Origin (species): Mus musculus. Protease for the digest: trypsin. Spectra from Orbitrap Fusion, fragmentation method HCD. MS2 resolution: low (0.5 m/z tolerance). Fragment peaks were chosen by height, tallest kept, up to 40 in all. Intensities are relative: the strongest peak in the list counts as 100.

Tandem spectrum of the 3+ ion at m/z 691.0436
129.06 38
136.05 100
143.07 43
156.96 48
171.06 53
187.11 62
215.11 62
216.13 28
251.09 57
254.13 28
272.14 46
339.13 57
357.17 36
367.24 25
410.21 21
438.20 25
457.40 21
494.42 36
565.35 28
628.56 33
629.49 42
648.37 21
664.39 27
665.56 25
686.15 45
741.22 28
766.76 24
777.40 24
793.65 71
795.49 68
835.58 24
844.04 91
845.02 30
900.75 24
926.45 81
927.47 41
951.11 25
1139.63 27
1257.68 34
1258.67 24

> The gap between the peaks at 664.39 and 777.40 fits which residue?
The two peaks differ by 113.01; this matches leucine or isoleucine (L/I), residue mass 113.08.

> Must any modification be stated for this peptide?
None to report.

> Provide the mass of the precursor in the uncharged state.
2070.109 Da, obtained as 3 × (m/z − 1.00728).

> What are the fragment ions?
{"844.04": "y(16)++", "793.65": "y(15)++", "171.06": "b(2)", "272.14": "b(3)", "686.15": "y(13)++", "143.07": "a(2)", "629.49": "y(12)++", "129.06": "y(1)-H2O", "494.42": "y(4)", "1257.68": "y(12)", "565.35": "y(5)", "254.13": "b(3)-H2O", "664.39": "y(6)", "1139.63": "b(12)-H2O", "951.11": "y(18)++", "367.24": "b(4)-H2O or y(10)+++", "1258.67": "y(12) M+1", "777.40": "y(7)", "900.75": "y(17)++"}

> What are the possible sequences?
- VATLTSQLSANAHLVAAFEK: 99%

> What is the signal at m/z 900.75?
m/z: 900.75 | Ion: y(17)++ | Description: the last 17 residues (LTSQLSANAHLVAAFEK), charge 2+

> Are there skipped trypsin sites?
It has none.